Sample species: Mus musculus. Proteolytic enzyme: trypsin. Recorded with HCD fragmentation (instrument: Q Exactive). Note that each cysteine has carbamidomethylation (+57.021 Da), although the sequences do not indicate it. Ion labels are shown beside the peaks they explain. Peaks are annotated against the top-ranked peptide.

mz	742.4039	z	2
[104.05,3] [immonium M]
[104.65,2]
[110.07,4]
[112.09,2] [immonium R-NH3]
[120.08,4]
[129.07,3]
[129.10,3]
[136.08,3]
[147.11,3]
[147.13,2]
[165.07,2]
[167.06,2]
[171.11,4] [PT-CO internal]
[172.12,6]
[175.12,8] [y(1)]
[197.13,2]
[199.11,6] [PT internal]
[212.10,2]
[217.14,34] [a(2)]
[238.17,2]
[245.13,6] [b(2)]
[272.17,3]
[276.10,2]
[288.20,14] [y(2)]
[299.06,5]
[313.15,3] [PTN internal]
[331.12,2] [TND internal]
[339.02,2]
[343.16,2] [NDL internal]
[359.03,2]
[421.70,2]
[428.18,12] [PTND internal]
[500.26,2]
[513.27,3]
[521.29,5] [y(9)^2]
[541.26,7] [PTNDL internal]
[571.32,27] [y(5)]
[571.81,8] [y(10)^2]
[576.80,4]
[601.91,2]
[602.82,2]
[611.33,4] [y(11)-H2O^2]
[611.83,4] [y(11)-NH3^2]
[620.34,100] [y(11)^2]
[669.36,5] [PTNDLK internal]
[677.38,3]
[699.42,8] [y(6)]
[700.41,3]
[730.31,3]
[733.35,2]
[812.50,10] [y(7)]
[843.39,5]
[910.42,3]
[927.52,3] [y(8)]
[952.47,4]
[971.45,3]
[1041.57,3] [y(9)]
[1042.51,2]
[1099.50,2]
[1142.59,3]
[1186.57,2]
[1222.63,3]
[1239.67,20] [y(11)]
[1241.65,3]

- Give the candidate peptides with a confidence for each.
  * MIPTNDLKPGELR: very high